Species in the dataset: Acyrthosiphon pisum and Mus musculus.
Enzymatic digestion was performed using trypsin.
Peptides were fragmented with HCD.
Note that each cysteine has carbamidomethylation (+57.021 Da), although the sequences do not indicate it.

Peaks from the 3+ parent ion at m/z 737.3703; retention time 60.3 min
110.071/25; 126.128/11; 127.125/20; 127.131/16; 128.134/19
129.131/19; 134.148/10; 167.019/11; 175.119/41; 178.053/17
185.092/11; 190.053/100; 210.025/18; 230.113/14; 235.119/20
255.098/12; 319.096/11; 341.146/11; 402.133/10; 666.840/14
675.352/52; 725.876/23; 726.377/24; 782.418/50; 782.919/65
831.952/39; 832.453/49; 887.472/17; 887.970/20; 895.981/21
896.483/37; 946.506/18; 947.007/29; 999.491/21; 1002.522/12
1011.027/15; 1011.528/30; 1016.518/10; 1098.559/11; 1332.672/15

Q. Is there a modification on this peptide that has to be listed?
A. Yes, list acetylation on the N-terminus and oxidation on M1.

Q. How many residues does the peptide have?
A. Length: 17 residues.

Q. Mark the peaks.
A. 175.12 -> y1 +R, 1016.52 -> y7, 675.35 -> y10^2 +PHV, 725.88 -> y11^2 +T, 782.42 -> y12^2 +L, 831.95 -> y13^2 +V, 895.98 -> y14^2 +Q, 946.51 -> y15^2 +T, 1011.03 -> y16^2 +E, 190.05 -> b1 +[Acetyl]-M[Oxidation], 319.10 -> b2 +E, 999.49 -> y7-17, 1098.56 -> y8-17, 1332.67 -> y10-17, 666.84 -> y10-17^2, 887.47 -> y14-17^2, 1002.52 -> y16-17^2, 255.10 -> b2-64, 402.13 -> b3-18, 230.11 -> internal-TQ, 235.12 -> internal-PH, 110.07 -> immonium H, 726.38 -> y11^2 M+1, 782.92 -> y12^2 M+1, 832.45 -> y13^2 M+1, 887.97 -> y14-17^2 M+1, 896.48 -> y14^2 M+1, 947.01 -> y15^2 M+1, 1011.53 -> y16^2 M+1

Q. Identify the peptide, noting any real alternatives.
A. [Acetyl]-M[Oxidation]ETQVLTPHVYWAQRHR
ID confidence: almost certain
Could also be: n/a

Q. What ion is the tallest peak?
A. m/z 190.053, ion b1, the first residue (M), charge 1+.

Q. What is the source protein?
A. Very-long-chain (3R)-3-hydroxyacyl-CoA dehydratase 3 (Hacd3, Q8K2C9, Mus musculus), residues 1 to 17.

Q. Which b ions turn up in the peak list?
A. b1 and b2.